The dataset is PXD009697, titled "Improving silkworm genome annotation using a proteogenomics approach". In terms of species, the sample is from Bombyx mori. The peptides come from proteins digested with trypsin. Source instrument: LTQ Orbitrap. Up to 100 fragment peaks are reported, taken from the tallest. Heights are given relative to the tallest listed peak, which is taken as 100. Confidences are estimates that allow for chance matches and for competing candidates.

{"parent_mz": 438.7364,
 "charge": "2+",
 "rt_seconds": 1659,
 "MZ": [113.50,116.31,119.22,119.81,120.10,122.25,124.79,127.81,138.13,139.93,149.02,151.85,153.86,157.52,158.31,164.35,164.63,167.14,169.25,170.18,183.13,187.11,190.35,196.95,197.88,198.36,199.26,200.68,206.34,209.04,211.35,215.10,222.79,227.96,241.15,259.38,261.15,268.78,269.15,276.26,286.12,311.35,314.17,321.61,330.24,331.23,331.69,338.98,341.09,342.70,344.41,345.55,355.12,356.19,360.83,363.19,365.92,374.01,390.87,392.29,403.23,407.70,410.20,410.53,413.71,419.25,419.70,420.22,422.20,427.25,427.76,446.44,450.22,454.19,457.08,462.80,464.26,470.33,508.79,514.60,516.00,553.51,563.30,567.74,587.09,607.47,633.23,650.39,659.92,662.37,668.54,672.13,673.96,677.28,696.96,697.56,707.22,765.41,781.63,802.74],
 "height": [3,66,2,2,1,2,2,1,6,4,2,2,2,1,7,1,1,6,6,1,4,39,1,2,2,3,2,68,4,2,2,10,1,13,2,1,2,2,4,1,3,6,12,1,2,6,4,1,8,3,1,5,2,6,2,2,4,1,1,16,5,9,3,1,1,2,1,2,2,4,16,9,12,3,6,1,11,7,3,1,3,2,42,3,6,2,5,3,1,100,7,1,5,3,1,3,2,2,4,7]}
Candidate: DVVISDTK (70%)
Measured neutral mass: 875.458 Da
Explained peaks: 187.11 -> a(2)+, 215.10 -> b(2)+, 314.17 -> b(3)+, 331.69 -> y(6)++, 363.19 -> y(3)+, 427.25 -> b(4)+, 450.22 -> y(4)+, 563.30 -> y(5)+, 662.37 -> y(6)+